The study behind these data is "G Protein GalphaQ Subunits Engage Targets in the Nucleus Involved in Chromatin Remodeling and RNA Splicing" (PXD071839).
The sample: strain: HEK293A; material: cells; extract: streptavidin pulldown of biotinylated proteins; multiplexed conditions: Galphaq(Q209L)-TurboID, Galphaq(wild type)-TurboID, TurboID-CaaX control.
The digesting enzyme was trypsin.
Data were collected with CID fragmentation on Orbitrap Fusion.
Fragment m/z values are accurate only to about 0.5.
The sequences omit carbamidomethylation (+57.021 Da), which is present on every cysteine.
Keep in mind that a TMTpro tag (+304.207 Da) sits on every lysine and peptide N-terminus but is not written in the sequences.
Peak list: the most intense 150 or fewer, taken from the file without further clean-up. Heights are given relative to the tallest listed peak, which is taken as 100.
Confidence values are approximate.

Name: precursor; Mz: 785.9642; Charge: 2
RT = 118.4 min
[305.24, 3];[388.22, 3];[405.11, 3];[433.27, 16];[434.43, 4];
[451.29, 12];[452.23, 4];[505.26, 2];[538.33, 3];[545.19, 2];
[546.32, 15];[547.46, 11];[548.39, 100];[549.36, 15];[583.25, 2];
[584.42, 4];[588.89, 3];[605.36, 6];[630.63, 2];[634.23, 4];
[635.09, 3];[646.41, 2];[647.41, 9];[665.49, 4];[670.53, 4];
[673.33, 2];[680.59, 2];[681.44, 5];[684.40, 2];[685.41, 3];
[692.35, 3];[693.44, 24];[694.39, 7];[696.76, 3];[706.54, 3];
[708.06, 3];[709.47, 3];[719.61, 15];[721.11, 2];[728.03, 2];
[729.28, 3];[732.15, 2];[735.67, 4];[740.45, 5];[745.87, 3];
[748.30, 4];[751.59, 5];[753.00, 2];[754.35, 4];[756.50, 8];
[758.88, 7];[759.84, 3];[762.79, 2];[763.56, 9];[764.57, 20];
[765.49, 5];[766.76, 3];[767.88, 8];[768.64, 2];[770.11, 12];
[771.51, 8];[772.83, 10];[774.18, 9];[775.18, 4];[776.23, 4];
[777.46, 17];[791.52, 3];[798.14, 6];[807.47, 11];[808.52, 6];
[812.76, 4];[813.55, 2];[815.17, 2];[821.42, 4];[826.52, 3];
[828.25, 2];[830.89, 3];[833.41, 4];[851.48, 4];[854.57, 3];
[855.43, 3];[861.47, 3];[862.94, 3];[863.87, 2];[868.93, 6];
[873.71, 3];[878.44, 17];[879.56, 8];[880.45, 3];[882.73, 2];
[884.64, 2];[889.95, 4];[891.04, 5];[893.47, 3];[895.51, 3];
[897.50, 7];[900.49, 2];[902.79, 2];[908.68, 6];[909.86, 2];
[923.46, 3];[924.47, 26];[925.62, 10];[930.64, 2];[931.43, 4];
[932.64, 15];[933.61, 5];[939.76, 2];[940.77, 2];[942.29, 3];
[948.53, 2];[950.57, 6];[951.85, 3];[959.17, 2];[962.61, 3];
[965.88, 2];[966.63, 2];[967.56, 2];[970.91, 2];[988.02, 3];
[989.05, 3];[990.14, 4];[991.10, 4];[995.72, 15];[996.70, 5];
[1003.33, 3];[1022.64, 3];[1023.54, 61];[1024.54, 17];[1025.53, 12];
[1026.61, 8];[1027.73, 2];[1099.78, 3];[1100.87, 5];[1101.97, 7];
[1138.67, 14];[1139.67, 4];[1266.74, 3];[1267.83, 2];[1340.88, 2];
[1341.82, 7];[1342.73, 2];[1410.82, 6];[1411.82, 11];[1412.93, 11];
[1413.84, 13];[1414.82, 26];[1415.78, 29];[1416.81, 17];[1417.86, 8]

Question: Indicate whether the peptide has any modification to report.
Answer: No modification to report.

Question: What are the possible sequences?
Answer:
* QLFACVPK - 99%

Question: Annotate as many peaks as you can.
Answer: 548.39 y2 | 1023.54 b6 | 924.47 b5 | 693.44 b3 | 764.57 b4 | 878.44 y5 | 1024.54 b6 13C | 433.27 b1 | 549.36 y2 13C | 546.32 b2 | 1138.67 y7 | 1025.53 y6 | 451.29 y1 | 807.47 y4 | 925.62 b5 13C | 647.41 y3 | 1026.61 y6 13C | 879.56 y5 13C | 694.39 b3 13C | 808.52 y4 13C | 765.49 b4 13C | 1139.67 y7 13C | 452.23 y1 13C | 665.49 a3 | 434.43 b1 13C | 861.47 y5-NH3

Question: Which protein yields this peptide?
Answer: Ankyrin repeat and KH domain-containing protein 1 (ANKHD1, Q8IWZ3), residues 1961 to 1968.

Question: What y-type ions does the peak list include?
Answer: y1, y2, y3, y4, y5, y6 and y7.